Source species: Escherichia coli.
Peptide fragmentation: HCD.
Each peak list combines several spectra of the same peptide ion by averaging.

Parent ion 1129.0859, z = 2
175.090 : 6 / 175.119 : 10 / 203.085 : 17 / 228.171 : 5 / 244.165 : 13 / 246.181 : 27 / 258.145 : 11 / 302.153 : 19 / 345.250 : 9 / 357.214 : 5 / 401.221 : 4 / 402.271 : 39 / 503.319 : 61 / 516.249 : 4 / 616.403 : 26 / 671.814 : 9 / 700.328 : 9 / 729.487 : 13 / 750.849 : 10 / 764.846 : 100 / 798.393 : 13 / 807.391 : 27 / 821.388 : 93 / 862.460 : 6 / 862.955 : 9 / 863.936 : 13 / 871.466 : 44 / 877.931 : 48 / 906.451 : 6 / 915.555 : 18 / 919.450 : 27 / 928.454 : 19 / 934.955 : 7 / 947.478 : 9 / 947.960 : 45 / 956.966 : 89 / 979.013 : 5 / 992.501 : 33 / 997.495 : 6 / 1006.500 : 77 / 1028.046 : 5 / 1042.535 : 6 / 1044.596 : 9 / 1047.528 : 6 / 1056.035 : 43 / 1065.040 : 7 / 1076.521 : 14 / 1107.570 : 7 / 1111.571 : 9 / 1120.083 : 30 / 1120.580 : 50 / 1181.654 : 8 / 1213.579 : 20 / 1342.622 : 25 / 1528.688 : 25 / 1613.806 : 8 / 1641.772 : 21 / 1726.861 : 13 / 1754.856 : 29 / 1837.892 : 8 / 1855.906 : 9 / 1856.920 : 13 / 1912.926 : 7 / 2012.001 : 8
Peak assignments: 175.09 a2 | 203.09 b2 | 228.17 y2-H2O | 246.18 y2 | 258.15 internal TGV | 302.15 b3 | 345.25 y3 | 357.21 internal TGVV | 401.22 b4 | 402.27 y4 | 503.32 y5 | 516.25 b5 | 616.40 y6 | 671.81 b11++ | 700.33 b12++ | 729.49 y7 | 764.85 b13++ | 821.39 b14++ | 862.46 y15-H2O++ | 862.96 y15-NH3++ | 871.47 y15++ | 877.93 b15++ | 915.56 y9 | 919.45 b16-H2O++ | 928.45 b16++ | 947.48 b8 | 947.96 b17-H2O++ | 956.97 b17++ | 997.50 b18-H2O++ | 1006.50 b18++ | 1028.05 y18++ | 1044.60 y10 | 1047.53 b19-NH3++ | 1056.04 b19++ | 1076.52 b9 | 1120.08 precursor-H2O++ | 1120.58 precursor-NH3++ | 1181.65 y11 | 1213.58 b10 | 1342.62 b11 | 1528.69 b13 | 1641.77 b14 | 1726.86 a15 | 1754.86 b15 | 1837.89 b16-H2O | 1855.91 b16 | 1856.92 b16 iso1 | 1912.93 b17 | 2012.00 b18
Best match: AMVVDQFREHEGEIITGVVK [almost certain]
Monoisotopic mass: 2256.1573 Da
Explained intensity: 87%
Bond coverage: 16 of 19
Taxon: Escherichia coli